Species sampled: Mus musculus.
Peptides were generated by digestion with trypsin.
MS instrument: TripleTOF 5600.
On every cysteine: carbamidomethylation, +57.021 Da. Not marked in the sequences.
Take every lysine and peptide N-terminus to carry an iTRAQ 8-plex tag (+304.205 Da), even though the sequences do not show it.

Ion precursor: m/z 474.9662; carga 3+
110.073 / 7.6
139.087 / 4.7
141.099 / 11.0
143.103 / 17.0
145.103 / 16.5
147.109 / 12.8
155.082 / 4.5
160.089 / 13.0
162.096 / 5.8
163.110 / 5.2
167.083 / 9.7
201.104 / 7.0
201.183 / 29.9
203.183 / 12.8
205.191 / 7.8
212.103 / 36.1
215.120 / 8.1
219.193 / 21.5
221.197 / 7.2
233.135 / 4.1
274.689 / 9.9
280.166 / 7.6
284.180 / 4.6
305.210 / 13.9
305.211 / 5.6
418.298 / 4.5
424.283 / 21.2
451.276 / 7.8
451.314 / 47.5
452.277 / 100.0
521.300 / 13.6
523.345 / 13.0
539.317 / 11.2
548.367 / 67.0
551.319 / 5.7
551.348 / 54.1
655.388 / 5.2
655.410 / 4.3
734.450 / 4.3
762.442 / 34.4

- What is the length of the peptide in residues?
  Peptide length = 7 residues.

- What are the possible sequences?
  FVPNLPK 99%

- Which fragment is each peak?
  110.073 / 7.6 ?
139.087 / 4.7 ?
141.099 / 11.0 ?
143.103 / 17.0 ?
145.103 / 16.5 ?
147.109 / 12.8 ?
155.082 / 4.5 ?
160.089 / 13.0 ?
162.096 / 5.8 ?
163.110 / 5.2 ?
167.083 / 9.7 ?
201.104 / 7.0 ?
201.183 / 29.9 ?
203.183 / 12.8 ?
205.191 / 7.8 ?
212.103 / 36.1 internal-PN
215.120 / 8.1 ?
219.193 / 21.5 ?
221.197 / 7.2 ?
233.135 / 4.1 ?
274.689 / 9.9 y2 2+
280.166 / 7.6 ?
284.180 / 4.6 ?
305.210 / 13.9 ?
305.211 / 5.6 whole tag
418.298 / 4.5 ?
424.283 / 21.2 a1
451.276 / 7.8 ?
451.314 / 47.5 y1
452.277 / 100.0 b1
521.300 / 13.6 ?
523.345 / 13.0 a2
539.317 / 11.2 ?
548.367 / 67.0 y2
551.319 / 5.7 ?
551.348 / 54.1 b2
655.388 / 5.2 ?
655.410 / 4.3 ?
734.450 / 4.3 a4
762.442 / 34.4 b4

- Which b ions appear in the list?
  b1, b2 and b4.

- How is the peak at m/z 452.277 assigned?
  m/z 452.277 corresponds to b1, i.e. the first residue (F), charge 1+.

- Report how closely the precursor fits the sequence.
  Calculated m/z: 474.9691; error: -6.2 ppm.

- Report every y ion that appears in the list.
  y1 and y2.